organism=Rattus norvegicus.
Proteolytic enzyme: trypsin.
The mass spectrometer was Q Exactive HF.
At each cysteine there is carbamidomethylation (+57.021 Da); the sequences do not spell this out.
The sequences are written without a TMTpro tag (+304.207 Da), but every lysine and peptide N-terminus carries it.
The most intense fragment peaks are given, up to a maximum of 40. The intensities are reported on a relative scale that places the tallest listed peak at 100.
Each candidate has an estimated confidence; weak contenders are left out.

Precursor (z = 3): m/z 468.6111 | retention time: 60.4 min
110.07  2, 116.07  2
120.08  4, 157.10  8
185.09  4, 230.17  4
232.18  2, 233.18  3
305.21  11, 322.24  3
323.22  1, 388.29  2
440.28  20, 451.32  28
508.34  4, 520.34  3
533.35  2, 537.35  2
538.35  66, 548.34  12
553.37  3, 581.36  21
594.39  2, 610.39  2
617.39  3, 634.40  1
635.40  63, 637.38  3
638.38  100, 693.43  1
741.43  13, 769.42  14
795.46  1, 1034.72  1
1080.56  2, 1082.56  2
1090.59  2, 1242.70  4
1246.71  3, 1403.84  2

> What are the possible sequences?
YLGMPSK 99%

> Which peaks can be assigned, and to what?
| m/z | ion |
|---|---|
| 157.10 | PS-28 internal |
| 185.09 | PS internal |
| 305.21 | whole tag |
| 440.28 | a1 |
| 451.32 | y1 |
| 520.34 | y2-18 |
| 538.35 | y2 |
| 553.37 | a2 |
| 581.36 | b2 |
| 610.39 | a3 |
| 617.39 | y3-18 |
| 635.40 | y3 |
| 638.38 | b3 |
| 741.43 | a4 |
| 769.42 | b4 |

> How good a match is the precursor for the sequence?
By calculation the m/z is 468.6119, which means an error of -1.8 ppm.

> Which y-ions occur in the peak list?
y1, y2 and y3.

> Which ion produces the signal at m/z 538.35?
At m/z 538.35 the ion is y2, which denotes the last 2 residues (SK), charge 1+.

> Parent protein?
Inactive dipeptidyl peptidase 10 (Dpp10, Q6Q629), residues 691 to 697.